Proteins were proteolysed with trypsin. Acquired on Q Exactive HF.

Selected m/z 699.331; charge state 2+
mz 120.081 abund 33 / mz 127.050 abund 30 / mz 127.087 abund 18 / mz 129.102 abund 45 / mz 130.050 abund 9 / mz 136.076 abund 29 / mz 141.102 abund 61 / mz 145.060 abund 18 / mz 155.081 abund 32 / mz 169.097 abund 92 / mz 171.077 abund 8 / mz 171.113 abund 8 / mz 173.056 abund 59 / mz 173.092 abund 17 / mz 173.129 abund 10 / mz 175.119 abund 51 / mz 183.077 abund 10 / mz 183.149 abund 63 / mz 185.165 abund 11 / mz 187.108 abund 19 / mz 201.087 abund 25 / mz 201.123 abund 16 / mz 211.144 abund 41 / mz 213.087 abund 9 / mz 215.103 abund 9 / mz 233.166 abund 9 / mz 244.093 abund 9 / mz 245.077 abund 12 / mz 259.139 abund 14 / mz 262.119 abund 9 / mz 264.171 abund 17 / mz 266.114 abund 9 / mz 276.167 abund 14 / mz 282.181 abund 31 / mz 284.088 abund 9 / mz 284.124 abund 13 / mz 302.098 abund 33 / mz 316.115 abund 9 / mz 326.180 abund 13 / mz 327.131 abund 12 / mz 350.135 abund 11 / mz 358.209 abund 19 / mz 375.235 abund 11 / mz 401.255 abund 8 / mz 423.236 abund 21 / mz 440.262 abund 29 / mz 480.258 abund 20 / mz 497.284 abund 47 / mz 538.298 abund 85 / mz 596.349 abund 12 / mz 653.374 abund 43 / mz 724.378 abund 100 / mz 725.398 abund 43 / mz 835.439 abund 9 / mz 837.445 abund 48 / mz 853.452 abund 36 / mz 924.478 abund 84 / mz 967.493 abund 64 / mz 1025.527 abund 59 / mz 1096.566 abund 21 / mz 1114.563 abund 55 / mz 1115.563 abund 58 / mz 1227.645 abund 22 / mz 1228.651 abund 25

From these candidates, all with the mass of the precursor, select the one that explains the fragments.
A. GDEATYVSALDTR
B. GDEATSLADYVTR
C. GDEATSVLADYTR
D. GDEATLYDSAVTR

Candidate B, GDEATSLADYVTR. Counting the matched b and y ions gives 7 for A, 10 for B, 8 for C and 8 for D.

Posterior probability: 0.99
Matched peaks: 136.08 [Imm-Y] | 145.06 [a2] | 173.06 [b2] | 175.12 [y1] | 259.14 [y2-NH3] | 276.17 [y2] | 284.09 [b3-H2O] | 302.10 [b3] | 316.12 [internal-DEA] | 350.14 [internal-ADY] | 358.21 [y3-NH3] | 375.24 [y3] | 538.30 [y4] | 837.45 [y7] | 924.48 [y8] | 1025.53 [y9] | 1096.57 [y10]